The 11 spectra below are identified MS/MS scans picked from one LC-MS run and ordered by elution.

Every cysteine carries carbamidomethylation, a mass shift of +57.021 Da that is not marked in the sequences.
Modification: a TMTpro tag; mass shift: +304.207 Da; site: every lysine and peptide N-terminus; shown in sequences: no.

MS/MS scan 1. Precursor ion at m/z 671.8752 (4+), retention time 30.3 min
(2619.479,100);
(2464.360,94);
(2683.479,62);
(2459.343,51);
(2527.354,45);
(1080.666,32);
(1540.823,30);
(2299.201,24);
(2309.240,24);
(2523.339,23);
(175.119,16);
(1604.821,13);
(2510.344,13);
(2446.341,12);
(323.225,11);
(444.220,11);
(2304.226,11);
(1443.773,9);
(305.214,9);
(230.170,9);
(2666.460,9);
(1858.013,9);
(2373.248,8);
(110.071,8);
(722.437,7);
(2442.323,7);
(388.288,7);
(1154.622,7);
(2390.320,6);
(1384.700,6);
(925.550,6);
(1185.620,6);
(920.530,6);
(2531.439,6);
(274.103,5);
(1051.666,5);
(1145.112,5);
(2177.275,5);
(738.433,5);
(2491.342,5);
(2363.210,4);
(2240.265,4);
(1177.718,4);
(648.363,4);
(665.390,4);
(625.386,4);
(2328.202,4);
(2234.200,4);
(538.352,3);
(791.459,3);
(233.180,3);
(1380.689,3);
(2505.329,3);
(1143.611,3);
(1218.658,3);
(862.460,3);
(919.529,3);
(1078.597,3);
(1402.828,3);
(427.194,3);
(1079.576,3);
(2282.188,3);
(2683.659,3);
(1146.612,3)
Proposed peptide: SQQKPPQGM(ox)AMKPGDR (prob. 85%); other (prob. 15%)
Annotated peaks: y1 175.119 | tag ion 305.214 | y4-NH3 427.194 | y4 444.220 | b3 648.363 | y7 1078.597 | b4 1080.666 | b5 1177.718 | y9-CH4SO 1218.658 | b7 1402.828 | y11-CH4SO 1443.773 | y12-CH4SO 1540.823 | y12 1604.821 | b12-CH4SO 2177.275 | b15 2510.344

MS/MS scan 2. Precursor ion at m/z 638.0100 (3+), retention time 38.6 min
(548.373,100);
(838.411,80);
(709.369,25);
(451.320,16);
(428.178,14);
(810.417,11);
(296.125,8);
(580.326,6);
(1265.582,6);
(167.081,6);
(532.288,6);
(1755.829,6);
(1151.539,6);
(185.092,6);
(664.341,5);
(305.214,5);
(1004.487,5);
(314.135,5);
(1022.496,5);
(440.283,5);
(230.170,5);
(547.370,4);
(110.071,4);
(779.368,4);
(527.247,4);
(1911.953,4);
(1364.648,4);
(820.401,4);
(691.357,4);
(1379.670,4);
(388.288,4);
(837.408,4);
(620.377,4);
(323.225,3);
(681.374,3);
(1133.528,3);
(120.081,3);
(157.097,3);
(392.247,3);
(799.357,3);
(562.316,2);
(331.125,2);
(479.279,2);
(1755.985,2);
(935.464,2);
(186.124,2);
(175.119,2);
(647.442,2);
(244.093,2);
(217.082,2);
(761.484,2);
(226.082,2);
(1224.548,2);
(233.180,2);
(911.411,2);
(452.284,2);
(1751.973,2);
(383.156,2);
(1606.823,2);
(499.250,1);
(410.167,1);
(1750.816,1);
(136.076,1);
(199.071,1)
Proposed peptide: SSTEEPSENVPK (prob. 99%)
Annotated peaks: internal-PS-CO 157.097 | internal-PS-H2O 167.081 | internal-PS 185.092 | internal-SE-H2O 199.071 | internal-SE 217.082 | internal-EN-H2O 226.082 | internal-EN 244.093 | internal-EPS-H2O 296.125 | tag ion 305.214 | internal-EPS 314.135 | internal-SEN 331.125 | b1 392.247 | internal-PSEN 428.178 | y1 451.320 | b2 479.279 | internal-PSENV 527.247 | y2 548.373 | b3-H2O 562.316 | b3 580.326 | y3 647.442 | a4 681.374 | b4-H2O 691.357 | b4 709.369 | y4 761.484 | a5 810.417 | b5-H2O 820.401 | b5 838.411 | b6 935.464 | b7-H2O 1004.487 | b7 1022.496 | b8-H2O 1133.528 | b8 1151.539 | b9 1265.582 | b10 1364.648

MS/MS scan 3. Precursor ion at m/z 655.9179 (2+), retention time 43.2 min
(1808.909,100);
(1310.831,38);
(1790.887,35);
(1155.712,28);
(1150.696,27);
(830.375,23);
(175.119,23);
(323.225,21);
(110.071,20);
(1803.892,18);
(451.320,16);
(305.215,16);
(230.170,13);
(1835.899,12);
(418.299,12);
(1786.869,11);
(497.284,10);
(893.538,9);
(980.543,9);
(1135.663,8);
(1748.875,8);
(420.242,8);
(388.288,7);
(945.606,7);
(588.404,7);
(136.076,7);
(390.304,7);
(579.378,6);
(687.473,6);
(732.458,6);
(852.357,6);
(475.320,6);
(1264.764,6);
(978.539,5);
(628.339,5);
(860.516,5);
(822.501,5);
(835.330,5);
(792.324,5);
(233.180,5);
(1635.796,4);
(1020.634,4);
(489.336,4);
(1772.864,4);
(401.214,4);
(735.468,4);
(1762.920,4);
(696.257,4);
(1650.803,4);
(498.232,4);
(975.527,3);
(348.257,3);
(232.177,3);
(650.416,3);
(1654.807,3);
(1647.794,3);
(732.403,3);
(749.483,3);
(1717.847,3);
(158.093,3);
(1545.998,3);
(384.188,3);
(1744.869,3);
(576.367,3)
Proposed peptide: IASGVQK (prob. 90%)
Annotated peaks: tag ion 305.215 | a1 390.304 | b1 418.299 | y1 451.320 | b2 489.336 | b3 576.367 | y2 579.378 | b5 732.458 | y4 735.468 | y5 822.501 | b6 860.516 | y6 893.538 | parent 1310.831

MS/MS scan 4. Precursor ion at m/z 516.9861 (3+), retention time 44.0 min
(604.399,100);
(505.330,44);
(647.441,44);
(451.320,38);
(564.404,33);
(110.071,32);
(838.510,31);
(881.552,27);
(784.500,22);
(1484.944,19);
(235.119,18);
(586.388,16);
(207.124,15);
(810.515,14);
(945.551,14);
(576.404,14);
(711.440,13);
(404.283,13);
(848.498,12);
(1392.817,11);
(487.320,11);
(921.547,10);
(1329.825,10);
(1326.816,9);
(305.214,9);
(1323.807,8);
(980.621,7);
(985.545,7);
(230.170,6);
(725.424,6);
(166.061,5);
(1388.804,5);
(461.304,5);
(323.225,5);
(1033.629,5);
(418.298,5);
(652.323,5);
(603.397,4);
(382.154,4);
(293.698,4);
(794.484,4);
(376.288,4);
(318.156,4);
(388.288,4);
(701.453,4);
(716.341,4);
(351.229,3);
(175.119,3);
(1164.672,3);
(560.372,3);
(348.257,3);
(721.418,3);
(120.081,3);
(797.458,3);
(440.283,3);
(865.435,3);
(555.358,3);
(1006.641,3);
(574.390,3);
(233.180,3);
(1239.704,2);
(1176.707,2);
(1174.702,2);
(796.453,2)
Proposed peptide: VTVPHM(ox)IK (prob. 99%)
Annotated peaks: imm(H) 110.071 | internal-PH-CO 207.124 | internal-PH 235.119 | tag ion 305.214 | a1 376.288 | internal-PHM(ox) 382.154 | b1 404.283 | y1 451.320 | b2-H2O 487.320 | b2 505.330 | y2 564.404 | a3 576.404 | b3-H2O 586.388 | b3 604.399 | y3-CH4SO 647.441 | b4 701.453 | y3 711.440 | y4-CH4SO 784.500 | a5 810.515 | b5 838.510 | y4 848.498 | y5-CH4SO 881.552 | b6-CH4SO 921.547 | y5 945.551 | y6-CH4SO 980.621 | b6 985.545

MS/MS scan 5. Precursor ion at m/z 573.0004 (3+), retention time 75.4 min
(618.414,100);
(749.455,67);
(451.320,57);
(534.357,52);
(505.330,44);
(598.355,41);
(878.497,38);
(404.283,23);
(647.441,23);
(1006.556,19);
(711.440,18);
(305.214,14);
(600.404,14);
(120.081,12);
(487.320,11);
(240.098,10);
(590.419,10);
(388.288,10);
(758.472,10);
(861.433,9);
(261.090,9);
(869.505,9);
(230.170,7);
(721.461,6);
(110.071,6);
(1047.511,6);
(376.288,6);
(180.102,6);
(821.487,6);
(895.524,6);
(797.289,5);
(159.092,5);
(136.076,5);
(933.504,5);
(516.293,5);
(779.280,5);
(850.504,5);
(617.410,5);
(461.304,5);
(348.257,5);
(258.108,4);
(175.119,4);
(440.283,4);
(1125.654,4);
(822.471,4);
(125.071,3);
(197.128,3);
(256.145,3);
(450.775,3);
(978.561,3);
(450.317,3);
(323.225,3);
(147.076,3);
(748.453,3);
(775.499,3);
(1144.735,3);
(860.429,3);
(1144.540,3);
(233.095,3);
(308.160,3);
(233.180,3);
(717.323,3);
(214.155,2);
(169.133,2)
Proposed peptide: VTLMEQLM(ox)K (prob. 99%)
Annotated peaks: internal-ME-CO 233.095 | internal-EQ-H2O 240.098 | internal-EQ 258.108 | internal-ME 261.090 | tag ion 305.214 | a1 376.288 | b1 404.283 | y1 451.320 | b2-H2O 487.320 | b2 505.330 | y2-CH4SO 534.357 | a3 590.419 | y2 598.355 | b3-H2O 600.404 | b3 618.414 | y3-CH4SO 647.441 | y3 711.440 | a4 721.461 | b4 749.455 | y4-CH4SO 775.499 | y4-H2O 821.487 | y4-NH3 822.471 | a5 850.504 | b5 878.497 | a6 978.561 | b6 1006.556

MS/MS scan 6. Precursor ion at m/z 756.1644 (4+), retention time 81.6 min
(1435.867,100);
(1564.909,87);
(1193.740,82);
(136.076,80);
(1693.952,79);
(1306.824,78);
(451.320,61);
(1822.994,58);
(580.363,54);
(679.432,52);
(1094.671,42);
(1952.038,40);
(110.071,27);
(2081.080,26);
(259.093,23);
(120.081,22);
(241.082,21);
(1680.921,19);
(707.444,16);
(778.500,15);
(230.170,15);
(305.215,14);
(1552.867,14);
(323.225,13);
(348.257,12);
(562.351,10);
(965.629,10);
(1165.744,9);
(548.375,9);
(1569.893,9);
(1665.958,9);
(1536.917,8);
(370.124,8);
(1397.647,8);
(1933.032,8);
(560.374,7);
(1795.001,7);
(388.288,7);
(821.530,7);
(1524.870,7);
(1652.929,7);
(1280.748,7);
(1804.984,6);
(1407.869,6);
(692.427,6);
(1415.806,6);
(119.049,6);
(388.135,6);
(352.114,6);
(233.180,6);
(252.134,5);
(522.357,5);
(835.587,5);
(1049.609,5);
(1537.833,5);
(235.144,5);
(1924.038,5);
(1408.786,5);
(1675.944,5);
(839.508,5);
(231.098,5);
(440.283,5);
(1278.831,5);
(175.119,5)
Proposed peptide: KVEEVLEEEEEEYVVEK (prob. 99%)
Annotated peaks: imm(Y) 136.076 | internal-EE-CO 231.098 | internal-EE-H2O 241.082 | internal-EE 259.093 | tag ion 305.215 | internal-EEE-H2O 370.124 | internal-EEE 388.135 | y1 451.320 | y2-H2O 562.351 | y2 580.363 | y3 679.432 | y4 778.500 | b3 965.629 | b4 1094.671 | a5 1165.744 | b5 1193.740 | a6 1278.831 | b6 1306.824 | a7 1407.869 | b7 1435.867 | a8 1536.917 | b8 1564.909 | a9 1665.958 | b9-H2O 1675.944 | b9 1693.952 | a10 1795.001 | b10-H2O 1804.984 | b10 1822.994 | a11 1924.038 | b11 1952.038 | b12 2081.080

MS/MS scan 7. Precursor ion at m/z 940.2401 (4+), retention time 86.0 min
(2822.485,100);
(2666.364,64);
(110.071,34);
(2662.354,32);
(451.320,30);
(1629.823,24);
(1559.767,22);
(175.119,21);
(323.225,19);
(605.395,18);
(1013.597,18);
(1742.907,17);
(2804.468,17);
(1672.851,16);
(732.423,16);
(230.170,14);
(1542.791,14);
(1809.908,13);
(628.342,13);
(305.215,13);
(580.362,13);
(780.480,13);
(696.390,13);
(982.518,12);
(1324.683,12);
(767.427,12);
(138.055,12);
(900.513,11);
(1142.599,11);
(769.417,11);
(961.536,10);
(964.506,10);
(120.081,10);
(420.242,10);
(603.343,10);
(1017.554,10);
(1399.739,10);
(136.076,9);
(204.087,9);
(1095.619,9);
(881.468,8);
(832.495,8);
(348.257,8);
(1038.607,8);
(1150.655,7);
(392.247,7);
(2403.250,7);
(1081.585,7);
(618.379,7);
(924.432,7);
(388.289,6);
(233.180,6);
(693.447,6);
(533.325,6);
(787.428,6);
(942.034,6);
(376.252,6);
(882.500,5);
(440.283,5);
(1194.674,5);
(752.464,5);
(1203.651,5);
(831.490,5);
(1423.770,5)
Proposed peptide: ALENVEGPSPPGSQAAEDLQQEINAQSLEK (prob. 90%)
Annotated peaks: tag ion 305.215 | a1 348.257 | b1 376.252 | y1 451.320 | y2 580.362 | b3 618.379 | y3 693.447 | b4 732.423 | y4 780.480 | y11-H2O++ 787.428 | b5 831.490 | b7 1017.554

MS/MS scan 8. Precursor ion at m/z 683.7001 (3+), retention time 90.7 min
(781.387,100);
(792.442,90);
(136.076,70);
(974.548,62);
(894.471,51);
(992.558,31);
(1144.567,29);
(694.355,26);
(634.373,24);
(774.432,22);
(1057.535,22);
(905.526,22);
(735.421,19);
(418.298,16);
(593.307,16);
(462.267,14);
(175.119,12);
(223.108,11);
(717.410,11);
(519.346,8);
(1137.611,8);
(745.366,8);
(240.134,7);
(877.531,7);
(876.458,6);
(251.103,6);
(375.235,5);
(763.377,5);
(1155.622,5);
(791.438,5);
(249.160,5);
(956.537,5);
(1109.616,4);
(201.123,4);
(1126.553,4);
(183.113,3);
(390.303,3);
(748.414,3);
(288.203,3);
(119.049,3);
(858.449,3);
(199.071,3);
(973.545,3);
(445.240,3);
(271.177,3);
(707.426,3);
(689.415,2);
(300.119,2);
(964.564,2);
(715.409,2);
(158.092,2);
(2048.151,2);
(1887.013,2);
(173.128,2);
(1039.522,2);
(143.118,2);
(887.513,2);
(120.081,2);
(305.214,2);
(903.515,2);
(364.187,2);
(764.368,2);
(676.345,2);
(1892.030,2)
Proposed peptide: ITDTGLSYLSTMSSLR (prob. 99%)
Annotated peaks: imm(Y) 136.076 | y1-NH3 158.092 | internal-LS-CO 173.128 | y1 175.119 | internal-LS-H2O 183.113 | internal-LS 201.123 | internal-SY-CO 223.108 | internal-SY 251.103 | y2-NH3 271.177 | y2 288.203 | tag ion 305.214 | internal-LSY 364.187 | y3 375.235 | a1 390.303 | b1 418.298 | y4-NH3 445.240 | y4 462.267 | b2 519.346 | y5 593.307 | b3 634.373 | y6-H2O 676.345 | y6 694.355 | a4 707.426 | b4-H2O 717.410 | b4 735.421 | y7-H2O 763.377 | y7-NH3 764.368 | b5-H2O 774.432 | y7 781.387 | b5 792.442 | y8-H2O 876.458 | a6 877.531 | b6-H2O 887.513 | y8 894.471 | b6 905.526 | a7 964.564 | b7-H2O 974.548 | b7 992.558 | y9-H2O 1039.522 | y9 1057.535 | y10-H2O 1126.553 | b8-H2O 1137.611 | y10 1144.567 | b8 1155.622

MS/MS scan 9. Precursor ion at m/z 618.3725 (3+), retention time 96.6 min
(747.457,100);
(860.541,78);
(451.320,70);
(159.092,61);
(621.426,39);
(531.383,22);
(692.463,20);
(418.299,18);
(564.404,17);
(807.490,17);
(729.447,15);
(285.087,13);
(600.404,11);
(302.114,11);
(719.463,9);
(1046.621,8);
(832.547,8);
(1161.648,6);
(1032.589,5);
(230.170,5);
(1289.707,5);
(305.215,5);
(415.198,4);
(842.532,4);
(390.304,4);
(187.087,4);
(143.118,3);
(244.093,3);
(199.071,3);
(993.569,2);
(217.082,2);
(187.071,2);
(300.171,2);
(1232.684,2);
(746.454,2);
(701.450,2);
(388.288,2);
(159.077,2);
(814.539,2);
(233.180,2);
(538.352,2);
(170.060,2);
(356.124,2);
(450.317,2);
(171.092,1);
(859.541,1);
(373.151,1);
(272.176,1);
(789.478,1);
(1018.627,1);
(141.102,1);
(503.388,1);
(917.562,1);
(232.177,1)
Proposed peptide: LISELWDAGIK (prob. 99%)
Annotated peaks: internal-DA-CO 159.077 | imm(W) 159.092 | internal-DA 187.071 | internal-SE-H2O 199.071 | internal-SE 217.082 | internal-DAG 244.093 | internal-LW-CO 272.176 | internal-LW 300.171 | internal-WD 302.114 | tag ion 305.215 | internal-WDA 373.151 | a1 390.304 | internal-LWD 415.198 | b1 418.299 | y1 451.320 | a2 503.388 | b2 531.383 | y2 564.404 | b3-H2O 600.404 | y3 621.426 | y4 692.463 | a4 719.463 | b4-H2O 729.447 | b4 747.457 | y5-H2O 789.478 | y5 807.490 | a5 832.547 | b5-H2O 842.532 | b5 860.541 | y6 993.569 | a6 1018.627 | b6 1046.621 | b7 1161.648 | b8 1232.684 | b9 1289.707

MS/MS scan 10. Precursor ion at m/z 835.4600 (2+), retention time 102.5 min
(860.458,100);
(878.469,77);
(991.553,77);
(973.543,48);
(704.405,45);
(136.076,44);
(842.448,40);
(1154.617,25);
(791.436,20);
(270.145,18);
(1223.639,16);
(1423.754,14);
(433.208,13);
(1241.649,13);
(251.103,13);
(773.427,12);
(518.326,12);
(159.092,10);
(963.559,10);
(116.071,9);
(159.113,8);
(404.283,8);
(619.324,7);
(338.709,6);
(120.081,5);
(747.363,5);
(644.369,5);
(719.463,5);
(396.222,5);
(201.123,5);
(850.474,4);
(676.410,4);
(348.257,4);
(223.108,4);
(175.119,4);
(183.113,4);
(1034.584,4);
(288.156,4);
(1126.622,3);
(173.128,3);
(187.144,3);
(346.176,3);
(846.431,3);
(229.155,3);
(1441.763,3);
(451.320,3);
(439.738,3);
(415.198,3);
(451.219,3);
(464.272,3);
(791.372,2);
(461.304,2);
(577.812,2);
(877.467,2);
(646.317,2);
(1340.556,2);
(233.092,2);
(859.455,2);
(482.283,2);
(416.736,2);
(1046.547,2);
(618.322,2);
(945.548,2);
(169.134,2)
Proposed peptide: VGGWSSIYSVTIP (prob. 99%)
Annotated peaks: y1 116.071 | imm(Y) 136.076 | imm(W) 159.092 | internal-SI-CO 173.128 | internal-SI-H2O 183.113 | internal-SI 201.123 | internal-YS-CO 223.108 | y2 229.155 | internal-YS-H2O 233.092 | internal-YS 251.103 | internal-SSI-H2O 270.145 | internal-SSI 288.156 | b1 404.283 | internal-SSIY 451.219 | b2 461.304 | b3 518.326 | a4 676.410 | b4 704.405 | b5-H2O 773.427 | b5 791.436 | a6 850.474 | b6-H2O 860.458 | b6 878.469 | a7 963.559 | b7-H2O 973.543 | b7 991.553 | a8 1126.622 | b8 1154.617 | b9-H2O 1223.639 | b9 1241.649 | b11-H2O 1423.754 | b11 1441.763

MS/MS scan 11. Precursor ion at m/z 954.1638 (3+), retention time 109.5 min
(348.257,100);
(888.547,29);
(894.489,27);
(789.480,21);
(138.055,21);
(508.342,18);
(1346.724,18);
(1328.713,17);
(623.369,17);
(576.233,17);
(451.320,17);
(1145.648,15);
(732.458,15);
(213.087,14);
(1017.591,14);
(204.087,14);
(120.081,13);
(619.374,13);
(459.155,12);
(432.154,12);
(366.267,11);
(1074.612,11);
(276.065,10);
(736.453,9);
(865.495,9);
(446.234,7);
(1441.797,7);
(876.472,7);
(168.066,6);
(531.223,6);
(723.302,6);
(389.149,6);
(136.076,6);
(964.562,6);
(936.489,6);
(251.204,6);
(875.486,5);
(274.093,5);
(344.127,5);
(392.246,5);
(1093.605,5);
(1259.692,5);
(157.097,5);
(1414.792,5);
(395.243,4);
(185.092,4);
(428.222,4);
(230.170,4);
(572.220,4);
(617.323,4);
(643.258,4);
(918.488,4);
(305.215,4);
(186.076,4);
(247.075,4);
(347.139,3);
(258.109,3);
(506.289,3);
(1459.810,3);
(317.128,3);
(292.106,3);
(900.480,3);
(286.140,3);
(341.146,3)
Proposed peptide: NSLLGVEGANSIFTGFLLFPDMDV (prob. 98%)
Annotated peaks: imm(F) 120.081 | internal-EGA 258.109 | internal-GVE 286.140 | tag ion 305.215 | internal-PDM 344.127 | internal-PDMD 459.155 | b2 506.289 | y5 576.233 | b3 619.374 | y6 723.302 | b4 732.458 | b5 789.480 | b6 888.547 | b7 1017.591 | b8 1074.612 | b9 1145.648 | b10 1259.692 | b11-H2O 1328.713 | b11 1346.724 | b12-H2O 1441.797 | b12 1459.810

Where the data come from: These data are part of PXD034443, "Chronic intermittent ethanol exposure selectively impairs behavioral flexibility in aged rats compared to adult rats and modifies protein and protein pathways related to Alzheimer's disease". Derived from Rattus norvegicus. Sample details: material: hippocampus; time: young adult (8 weeks old at start); tmt mix: ethanol gavage and water gavage rats; fraction: 13. The digesting enzyme was trypsin. Measured on Q Exactive HF.